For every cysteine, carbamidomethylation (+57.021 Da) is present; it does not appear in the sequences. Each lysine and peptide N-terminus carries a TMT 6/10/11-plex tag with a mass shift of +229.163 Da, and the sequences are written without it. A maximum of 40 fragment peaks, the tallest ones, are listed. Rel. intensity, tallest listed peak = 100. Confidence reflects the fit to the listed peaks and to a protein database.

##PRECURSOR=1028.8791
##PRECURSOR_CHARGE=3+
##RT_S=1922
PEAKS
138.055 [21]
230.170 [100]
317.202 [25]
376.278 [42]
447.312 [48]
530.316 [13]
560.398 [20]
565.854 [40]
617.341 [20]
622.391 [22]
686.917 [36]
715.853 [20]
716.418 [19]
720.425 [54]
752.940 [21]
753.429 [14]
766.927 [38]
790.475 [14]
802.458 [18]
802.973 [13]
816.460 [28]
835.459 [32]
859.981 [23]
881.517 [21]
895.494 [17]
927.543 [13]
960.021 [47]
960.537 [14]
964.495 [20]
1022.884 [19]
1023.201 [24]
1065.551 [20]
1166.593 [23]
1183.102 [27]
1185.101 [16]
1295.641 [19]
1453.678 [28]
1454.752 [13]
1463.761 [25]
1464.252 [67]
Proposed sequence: SVNSVGKIECVSAETTEDCIAK, probability 0.99
Mods: only the fixed ones
Monoisotopic mass: 3083.6087 Da
Intensity explained: 75%
Bond coverage: 19 of 21
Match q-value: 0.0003
Protein match: Serotransferrin (TF, P02787)
Residues: 378-399
Order not shown by the fragments: V2-N3, G6-K7
Fragment annotation:
230.170  tag ion
720.425  y4
447.312  y2
960.021  b14^2+
376.278  y1
565.854  b7^2+
766.927  b10^2+
686.917  b9^2+
835.459  y5
816.460  b11^2+
1453.678  y11
1183.102  b18^2+
317.202  b1
1023.201  precursor-17^3+
859.981  b12^2+
1166.593  y8
622.391  b8^2+
1065.551  y7
617.341  b4
560.398  y3
964.495  y6
1022.884  precursor-18^3+
1295.641  y9
716.418  b5
895.494  b13^2+
1185.101  y17^2+
530.316  b3

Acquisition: Material from Homo sapiens was analysed. The sample: material: vitreous humor. Protein cleavage by trypsin. Instrument used: Orbitrap Exploris 480. Fragmentation used: HCD.